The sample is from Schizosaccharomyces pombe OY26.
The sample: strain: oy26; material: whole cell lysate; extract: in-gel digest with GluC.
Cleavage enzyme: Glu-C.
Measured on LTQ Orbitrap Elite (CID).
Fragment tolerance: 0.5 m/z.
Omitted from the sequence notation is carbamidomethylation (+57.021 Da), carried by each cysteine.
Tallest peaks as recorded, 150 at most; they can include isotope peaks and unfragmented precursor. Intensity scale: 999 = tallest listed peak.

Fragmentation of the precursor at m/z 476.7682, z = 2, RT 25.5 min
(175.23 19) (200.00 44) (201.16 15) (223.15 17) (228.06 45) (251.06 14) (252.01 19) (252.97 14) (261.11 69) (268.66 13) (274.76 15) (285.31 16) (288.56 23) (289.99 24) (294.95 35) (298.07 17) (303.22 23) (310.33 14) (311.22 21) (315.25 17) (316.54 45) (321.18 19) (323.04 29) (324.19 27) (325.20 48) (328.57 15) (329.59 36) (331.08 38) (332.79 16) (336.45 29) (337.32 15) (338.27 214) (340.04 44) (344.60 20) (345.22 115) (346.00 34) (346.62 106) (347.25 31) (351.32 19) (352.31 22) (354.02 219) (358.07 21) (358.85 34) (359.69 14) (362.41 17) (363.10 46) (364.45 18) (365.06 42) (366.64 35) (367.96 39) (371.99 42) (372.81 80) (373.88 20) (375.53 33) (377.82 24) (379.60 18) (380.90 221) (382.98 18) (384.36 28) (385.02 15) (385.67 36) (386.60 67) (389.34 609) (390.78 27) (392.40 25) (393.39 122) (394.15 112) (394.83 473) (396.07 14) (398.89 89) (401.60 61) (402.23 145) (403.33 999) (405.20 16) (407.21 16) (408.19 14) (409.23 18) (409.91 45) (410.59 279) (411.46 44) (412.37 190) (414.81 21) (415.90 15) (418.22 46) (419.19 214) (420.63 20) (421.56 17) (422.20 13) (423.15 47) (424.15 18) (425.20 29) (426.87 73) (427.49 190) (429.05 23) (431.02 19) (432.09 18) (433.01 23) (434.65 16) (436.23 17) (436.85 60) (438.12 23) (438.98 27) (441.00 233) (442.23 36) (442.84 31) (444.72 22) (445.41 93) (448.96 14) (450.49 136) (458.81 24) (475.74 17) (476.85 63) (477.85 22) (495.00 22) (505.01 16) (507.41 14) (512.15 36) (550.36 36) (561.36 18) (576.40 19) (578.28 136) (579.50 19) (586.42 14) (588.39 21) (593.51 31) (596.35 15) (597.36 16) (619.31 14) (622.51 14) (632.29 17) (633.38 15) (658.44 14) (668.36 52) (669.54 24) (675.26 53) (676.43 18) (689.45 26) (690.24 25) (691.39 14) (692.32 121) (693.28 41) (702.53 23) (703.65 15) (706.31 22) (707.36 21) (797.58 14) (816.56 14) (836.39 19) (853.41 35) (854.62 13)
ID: VGKRHNLE
Match confidence: 0.99
Mass error: -3.3 ppm
Explained intensity: 25%
Cleavages seen: 7 of 7
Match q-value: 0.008
Protein: Valine--tRNA ligase (vas2, O75005)
Taxon: Schizosaccharomyces pombe
Precursor neutral mass: 951.522 Da
Annotated peaks: 403.33 b7++, 441.00 b4, 427.49 y7++, 578.28 b5, 692.32 b6, 346.62 b6++, 398.89 y6++, 261.11 y2, 668.36 y5, 693.28 b6 isotope, 512.15 y4, 853.41 y7, 669.54 y5 isotope